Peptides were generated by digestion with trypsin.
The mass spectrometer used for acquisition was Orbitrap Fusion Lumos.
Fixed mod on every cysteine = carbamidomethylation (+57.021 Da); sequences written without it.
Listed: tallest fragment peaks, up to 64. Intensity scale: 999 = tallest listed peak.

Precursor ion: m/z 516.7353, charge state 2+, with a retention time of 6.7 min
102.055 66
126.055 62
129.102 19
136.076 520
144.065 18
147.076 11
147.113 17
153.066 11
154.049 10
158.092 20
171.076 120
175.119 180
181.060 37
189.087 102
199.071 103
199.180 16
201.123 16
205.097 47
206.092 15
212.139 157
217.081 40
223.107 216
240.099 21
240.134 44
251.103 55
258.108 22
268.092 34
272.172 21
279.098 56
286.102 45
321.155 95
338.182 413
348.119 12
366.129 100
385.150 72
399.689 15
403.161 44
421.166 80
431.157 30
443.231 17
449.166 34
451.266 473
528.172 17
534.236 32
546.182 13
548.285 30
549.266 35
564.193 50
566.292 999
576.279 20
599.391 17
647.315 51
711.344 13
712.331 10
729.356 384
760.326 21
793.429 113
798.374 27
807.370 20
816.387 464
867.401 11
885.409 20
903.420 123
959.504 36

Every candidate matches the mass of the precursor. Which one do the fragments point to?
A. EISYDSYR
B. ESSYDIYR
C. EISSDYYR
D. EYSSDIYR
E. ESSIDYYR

B, sequence ESSYDIYR. For the b and y ions, the match counts are 3 for A, 8 for B, 3 for C, 5 for D and 6 for E.

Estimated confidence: 99%
Explained peaks:
| m/z | ion |
|---|---|
| 566.292 | y4 |
| 136.076 | immonium Y |
| 451.266 | y3 |
| 816.387 | y6 |
| 338.182 | y2 |
| 729.356 | y5 |
| 223.107 | SY-CO internal |
| 175.119 | y1 |
| 903.420 | y7 |
| 199.071 | b2-H2O |
| 189.087 | a2 |
| 366.129 | SYD internal |
| 321.155 | y2-NH3 |
| 102.055 | a1 |
| 279.098 | YD internal |
| 251.103 | SY internal |
| 564.193 | b5-H2O |
| 286.102 | b3-H2O |
| 217.081 | b2 |
| 549.266 | y4-NH3 |
| 449.166 | b4-H2O |
| 548.285 | y4-H2O |
| 798.374 | y6-H2O |
| 885.409 | y7-H2O |
| 158.092 | y1-NH3 |
| 399.689 | y6-H2O²⁺ |
| 711.344 | y5-H2O |
| 348.119 | SYD-H2O internal |
| 712.331 | y5-NH3 |